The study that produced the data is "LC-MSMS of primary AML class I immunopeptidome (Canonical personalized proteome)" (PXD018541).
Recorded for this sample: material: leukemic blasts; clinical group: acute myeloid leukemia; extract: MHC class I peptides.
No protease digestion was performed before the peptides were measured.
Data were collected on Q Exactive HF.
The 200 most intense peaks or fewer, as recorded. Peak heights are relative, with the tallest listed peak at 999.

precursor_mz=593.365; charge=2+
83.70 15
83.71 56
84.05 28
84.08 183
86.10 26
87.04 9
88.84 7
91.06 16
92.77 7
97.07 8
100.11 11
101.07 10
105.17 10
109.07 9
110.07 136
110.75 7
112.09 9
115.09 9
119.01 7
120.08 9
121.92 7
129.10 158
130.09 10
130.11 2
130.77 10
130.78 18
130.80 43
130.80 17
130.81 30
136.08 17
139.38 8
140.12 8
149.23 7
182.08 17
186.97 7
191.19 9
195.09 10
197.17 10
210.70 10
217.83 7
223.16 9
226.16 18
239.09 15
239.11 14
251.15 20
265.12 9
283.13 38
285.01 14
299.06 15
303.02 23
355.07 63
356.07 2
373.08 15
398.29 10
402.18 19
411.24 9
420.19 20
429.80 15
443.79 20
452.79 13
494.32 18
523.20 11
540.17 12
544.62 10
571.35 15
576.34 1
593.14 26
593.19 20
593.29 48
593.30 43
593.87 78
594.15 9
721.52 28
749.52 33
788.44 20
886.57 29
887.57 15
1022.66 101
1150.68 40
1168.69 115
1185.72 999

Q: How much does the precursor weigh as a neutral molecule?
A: M = (m/z − 1.00728) × 2 = 1184.715 Da.

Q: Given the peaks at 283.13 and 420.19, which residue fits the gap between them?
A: The two peaks differ by 137.06; this matches histidine (H), residue mass 137.06.

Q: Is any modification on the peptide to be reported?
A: The answer is no.

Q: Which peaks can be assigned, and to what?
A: y1 +Y 182.08 | y2 +T 283.13 | y3 +H 420.19 | y6 +RVL 788.44 | b3 +KIR 398.29 | y2-H2O 265.12 | y3-H2O 402.18 | b6-NH3 749.52 | b7-NH3 886.57 | b7-NH3^2 443.79 | b8-NH3^2 494.32 | prec 1185.72 | Imm-K-NH3 84.08 | Imm-L/I 86.10 | Imm-H 110.07 | Imm-R-NH3 112.09 | Imm-Y 136.08 | b7-NH3+i 887.57

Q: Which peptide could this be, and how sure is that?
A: KIRRVLHTY
Chance of being right: 99%
Other candidates: none in contention

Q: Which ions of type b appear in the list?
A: b3.

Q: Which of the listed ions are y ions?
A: y1, y2, y3 and y6.

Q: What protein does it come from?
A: Septin-6 (SEPTIN6, Q14141), residues 135 to 143.